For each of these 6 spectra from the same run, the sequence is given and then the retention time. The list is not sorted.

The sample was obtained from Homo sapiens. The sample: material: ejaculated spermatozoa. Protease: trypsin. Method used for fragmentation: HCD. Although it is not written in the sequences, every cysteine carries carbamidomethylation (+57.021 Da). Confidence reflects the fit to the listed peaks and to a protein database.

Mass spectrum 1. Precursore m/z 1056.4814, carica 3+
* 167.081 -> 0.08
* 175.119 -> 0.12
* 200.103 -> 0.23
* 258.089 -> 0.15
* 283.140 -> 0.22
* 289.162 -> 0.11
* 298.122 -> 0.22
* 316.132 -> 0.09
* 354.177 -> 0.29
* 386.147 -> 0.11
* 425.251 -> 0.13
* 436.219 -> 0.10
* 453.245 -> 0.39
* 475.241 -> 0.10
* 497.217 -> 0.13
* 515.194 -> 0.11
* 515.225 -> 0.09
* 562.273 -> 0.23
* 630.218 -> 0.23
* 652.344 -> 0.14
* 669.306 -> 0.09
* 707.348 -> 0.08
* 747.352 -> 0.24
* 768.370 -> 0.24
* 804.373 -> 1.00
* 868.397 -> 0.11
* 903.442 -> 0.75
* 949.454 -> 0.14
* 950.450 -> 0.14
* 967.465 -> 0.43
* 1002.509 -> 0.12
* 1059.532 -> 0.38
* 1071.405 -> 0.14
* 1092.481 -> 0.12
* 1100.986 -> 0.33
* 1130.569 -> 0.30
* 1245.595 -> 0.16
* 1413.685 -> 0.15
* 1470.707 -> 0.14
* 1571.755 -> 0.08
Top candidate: AQPSMPGQAVPCQEDTGPADAGVVGGQSWNR (confidence 99%)
Fragment assignments: 175.119 [y1]; 200.103 [b2]; 258.089 [int(PC)]; 283.140 [int(PGQ)]; 289.162 [y2]; 298.122 [int(PSM-H2O)]; 316.132 [int(PSM)]; 354.177 [int(PGQA)]; 386.147 [int(PCQ)]; 453.245 [int(PGQAV)]; 475.241 [y3]; 497.217 [b5-H2O]; 515.194 [int(PCQE)]; 515.225 [b5]; 562.273 [y4]; 630.218 [int(PCQED)]; 669.306 [b7]; 707.348 [y14^2]; 747.352 [y6]; 804.373 [y7]; 868.397 [b9]; 903.442 [y8]; 949.454 [b10-H2O]; 950.450 [b10-H2O isotope]; 967.465 [b10]; 1002.509 [y9]; 1059.532 [y10]; 1092.481 [y21-NH3^2]; 1100.986 [y21^2]; 1130.569 [y11]; 1245.595 [y12]; 1413.685 [y14]; 1470.707 [y15]; 1571.755 [y16]
Elution time: 166.5 minutes

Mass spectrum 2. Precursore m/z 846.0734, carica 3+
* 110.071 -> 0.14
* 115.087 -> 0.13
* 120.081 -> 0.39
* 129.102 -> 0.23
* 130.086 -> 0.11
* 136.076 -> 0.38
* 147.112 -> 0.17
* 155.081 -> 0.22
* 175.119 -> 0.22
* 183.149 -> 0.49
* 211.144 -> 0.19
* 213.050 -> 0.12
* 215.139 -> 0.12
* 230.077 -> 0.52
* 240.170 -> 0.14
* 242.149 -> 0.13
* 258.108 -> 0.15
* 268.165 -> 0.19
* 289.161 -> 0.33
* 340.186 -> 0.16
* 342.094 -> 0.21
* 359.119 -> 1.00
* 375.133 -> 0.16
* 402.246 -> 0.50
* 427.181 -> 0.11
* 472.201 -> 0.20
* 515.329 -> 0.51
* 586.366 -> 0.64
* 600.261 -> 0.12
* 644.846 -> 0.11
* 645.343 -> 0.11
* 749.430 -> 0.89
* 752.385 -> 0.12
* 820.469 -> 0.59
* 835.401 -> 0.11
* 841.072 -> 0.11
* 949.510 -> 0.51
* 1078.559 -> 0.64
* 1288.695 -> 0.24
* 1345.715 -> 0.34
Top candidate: DNEIQMDMTLGPIEEAYAILNR (confidence 99%)
Fragment assignments: 136.076 [imm(Y)]; 155.081 [int(GP)]; 175.119 [y1]; 183.149 [int(PI-CO)]; 211.144 [int(PI)]; 213.050 [b2-NH3]; 215.139 [int(TL)]; 230.077 [b2]; 242.149 [int(IQ)]; 268.165 [int(LGP)]; 289.161 [y2]; 340.186 [int(PIE)]; 342.094 [b3-NH3]; 359.119 [b3]; 375.133 [int(QMD)]; 402.246 [y3]; 472.201 [b4]; 515.329 [y4]; 586.366 [y5]; 600.261 [b5]; 644.846 [y11^2]; 645.343 [y11^2 isotope]; 749.430 [y6]; 820.469 [y7]; 949.510 [y8]; 1078.559 [y9]; 1288.695 [y11]; 1345.715 [y12]
Elution time: 285.3 minutes

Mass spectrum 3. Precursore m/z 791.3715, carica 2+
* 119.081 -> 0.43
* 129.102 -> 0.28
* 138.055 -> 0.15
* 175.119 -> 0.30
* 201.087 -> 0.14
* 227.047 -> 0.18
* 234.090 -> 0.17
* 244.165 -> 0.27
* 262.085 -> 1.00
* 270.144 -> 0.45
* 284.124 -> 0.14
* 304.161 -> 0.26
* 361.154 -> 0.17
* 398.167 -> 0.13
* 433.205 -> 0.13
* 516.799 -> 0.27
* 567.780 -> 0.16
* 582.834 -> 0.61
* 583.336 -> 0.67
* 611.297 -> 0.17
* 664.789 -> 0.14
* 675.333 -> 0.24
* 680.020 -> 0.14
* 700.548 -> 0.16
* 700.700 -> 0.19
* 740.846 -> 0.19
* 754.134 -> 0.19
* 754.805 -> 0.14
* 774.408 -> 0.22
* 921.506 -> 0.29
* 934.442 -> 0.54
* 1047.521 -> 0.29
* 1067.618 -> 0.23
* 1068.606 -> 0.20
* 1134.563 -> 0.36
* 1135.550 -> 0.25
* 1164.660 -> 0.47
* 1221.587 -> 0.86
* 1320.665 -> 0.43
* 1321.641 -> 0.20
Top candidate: TCVSSLCVNKEER (confidence 99%)
Fragment assignments: 175.119 [y1]; 234.090 [a2]; 262.085 [b2]; 304.161 [y2]; 361.154 [b3]; 433.205 [y3]; 567.780 [y9^2]; 611.297 [y10^2]; 675.333 [y5]; 740.846 [y12^2]; 774.408 [y6]; 934.442 [y7]; 1047.521 [y8]; 1134.563 [y9]; 1221.587 [y10]; 1320.665 [y11]
Elution time: 71.9 minutes

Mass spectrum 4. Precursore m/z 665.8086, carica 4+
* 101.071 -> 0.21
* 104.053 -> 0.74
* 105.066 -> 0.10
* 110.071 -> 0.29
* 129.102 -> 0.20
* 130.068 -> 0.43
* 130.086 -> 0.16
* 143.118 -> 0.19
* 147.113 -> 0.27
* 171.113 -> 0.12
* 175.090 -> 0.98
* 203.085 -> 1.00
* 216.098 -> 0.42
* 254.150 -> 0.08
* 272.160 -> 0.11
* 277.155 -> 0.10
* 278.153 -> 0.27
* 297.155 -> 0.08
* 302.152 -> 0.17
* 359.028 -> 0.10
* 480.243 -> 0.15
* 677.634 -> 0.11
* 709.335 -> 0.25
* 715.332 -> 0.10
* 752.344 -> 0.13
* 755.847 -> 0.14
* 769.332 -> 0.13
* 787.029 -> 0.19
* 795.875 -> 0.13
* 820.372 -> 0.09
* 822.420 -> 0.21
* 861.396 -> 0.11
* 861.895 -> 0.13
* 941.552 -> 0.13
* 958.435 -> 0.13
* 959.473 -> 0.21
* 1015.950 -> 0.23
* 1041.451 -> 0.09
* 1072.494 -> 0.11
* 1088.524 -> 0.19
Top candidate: MAVSQIDGHMSGQMVEHLMNSVMK (confidence 99%)
Fragment assignments: 101.071 [imm(Q)]; 104.053 [imm(M)]; 110.071 [imm(H)]; 129.102 [y1-H2O]; 130.086 [y1-NH3]; 143.118 [int(AV-CO)]; 147.113 [y1]; 171.113 [int(AV)]; 175.090 [a2]; 203.085 [b2]; 216.098 [int(SQ)]; 278.153 [y2]; 302.152 [b3]; 480.243 [y8^2]; 677.634 [y18^3]; 709.335 [y6]; 715.332 [y19^3]; 787.029 [y21^3]; 795.875 [y14^2]; 822.420 [y7]; 861.396 [y15^2]; 861.895 [y15^2 isotope]; 958.435 [y17^2]; 959.473 [y8]; 1015.950 [y18^2]; 1072.494 [y19^2]; 1088.524 [y9]
Elution time: 226.7 minutes

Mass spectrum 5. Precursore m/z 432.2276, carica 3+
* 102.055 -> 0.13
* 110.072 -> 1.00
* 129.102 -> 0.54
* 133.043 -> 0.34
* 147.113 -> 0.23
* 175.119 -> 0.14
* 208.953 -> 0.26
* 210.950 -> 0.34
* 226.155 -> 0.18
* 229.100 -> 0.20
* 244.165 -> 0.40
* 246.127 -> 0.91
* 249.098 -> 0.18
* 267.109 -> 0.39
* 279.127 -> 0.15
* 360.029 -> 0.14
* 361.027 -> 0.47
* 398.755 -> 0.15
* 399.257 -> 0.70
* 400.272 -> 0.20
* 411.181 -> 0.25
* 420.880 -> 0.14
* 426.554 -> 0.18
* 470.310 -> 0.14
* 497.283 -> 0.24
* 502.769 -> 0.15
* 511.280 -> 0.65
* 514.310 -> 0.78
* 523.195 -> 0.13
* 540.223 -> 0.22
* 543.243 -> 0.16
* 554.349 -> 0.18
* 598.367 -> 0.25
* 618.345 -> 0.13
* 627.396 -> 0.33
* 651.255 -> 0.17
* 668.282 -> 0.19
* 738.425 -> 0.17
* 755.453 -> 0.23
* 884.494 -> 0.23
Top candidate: CIHEQLNRPK (confidence 99%)
Fragment assignments: 102.055 [imm(E)]; 110.072 [imm(H)]; 129.102 [y1-H2O]; 133.043 [a1]; 147.113 [y1]; 226.155 [y2-H2O]; 244.165 [y2]; 246.127 [a2]; 249.098 [int(HE-H2O)]; 267.109 [int(HE)]; 411.181 [b3]; 426.554 [precursor-NH3^3]; 497.283 [y4-NH3]; 502.769 [y8-NH3^2]; 511.280 [y8^2]; 514.310 [y4]; 540.223 [b4]; 627.396 [y5]; 651.255 [b5-NH3]; 668.282 [b5]; 738.425 [y6-NH3]; 755.453 [y6]; 884.494 [y7]
Elution time: 37.2 minutes

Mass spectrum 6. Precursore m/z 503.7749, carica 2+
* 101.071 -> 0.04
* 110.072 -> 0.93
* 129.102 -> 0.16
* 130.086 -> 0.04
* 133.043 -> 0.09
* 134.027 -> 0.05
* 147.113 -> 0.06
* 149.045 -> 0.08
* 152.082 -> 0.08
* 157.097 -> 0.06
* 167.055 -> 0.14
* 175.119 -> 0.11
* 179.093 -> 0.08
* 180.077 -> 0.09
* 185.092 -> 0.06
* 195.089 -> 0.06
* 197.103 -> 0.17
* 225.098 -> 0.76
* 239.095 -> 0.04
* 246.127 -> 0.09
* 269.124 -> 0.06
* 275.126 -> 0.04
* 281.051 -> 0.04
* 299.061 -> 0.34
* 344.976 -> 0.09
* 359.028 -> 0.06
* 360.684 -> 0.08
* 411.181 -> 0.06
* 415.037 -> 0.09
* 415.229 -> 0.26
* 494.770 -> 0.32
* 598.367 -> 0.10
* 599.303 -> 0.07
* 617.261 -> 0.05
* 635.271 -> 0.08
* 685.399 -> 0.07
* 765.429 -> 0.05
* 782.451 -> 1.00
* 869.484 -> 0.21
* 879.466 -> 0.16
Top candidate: HSPSPVLNR (confidence 99%)
Fragment assignments: 110.072 [imm(H)]; 157.097 [int(SP-CO)]; 175.119 [y1]; 185.092 [int(SP)]; 197.103 [a2]; 225.098 [b2]; 494.770 [precursor-H2O^2]; 598.367 [y5]; 685.399 [y6]; 765.429 [y7-NH3]; 782.451 [y7]; 869.484 [y8]
Elution time: 43.2 minutes